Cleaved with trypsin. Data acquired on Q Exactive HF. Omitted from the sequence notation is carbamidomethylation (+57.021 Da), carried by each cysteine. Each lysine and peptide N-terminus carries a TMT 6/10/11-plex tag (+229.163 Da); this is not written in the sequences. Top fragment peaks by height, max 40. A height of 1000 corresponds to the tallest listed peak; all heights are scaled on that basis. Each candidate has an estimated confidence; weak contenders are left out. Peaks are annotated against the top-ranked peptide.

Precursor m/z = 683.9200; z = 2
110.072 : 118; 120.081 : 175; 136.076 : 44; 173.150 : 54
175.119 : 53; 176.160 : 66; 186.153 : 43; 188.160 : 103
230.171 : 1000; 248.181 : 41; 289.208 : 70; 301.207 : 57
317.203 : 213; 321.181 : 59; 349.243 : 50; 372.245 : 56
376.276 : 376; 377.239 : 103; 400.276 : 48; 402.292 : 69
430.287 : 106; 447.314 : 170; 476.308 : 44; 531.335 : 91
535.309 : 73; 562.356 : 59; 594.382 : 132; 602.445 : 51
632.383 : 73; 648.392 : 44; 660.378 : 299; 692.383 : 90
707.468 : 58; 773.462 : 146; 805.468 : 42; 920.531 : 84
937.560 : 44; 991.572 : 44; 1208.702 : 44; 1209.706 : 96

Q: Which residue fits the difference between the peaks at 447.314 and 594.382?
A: Measured gap 147.068 versus residue mass 147.068: a match to phenylalanine (F).

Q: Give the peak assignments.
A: 376.276 [y1]; 447.314 [y2]; 594.382 [y3]; 707.468 [y4]; 937.560 [y6]; 317.203 [b1]; 430.287 [b2]; 531.335 [b3]; 660.378 [b4]; 773.462 [b5]; 920.531 [b6]; 991.572 [b7]; 289.208 [a1]; 402.292 [a2]; 632.383 [a4]; 120.081 [imm F]; 230.171 [tag ion]

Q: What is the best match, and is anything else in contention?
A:
1. SLTELFAK - 0.90

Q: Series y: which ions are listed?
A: y1, y2, y3, y4 and y6.

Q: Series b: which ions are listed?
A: b1, b2, b3, b4, b5, b6 and b7.

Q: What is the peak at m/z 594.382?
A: At m/z 594.382 the ion is y3, which denotes the last 3 residues (FAK), charge 1+.

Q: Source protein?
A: CCA tRNA nucleotidyltransferase 1, mitochondrial (Trnt1, Q8K1J6), residues 47 to 54.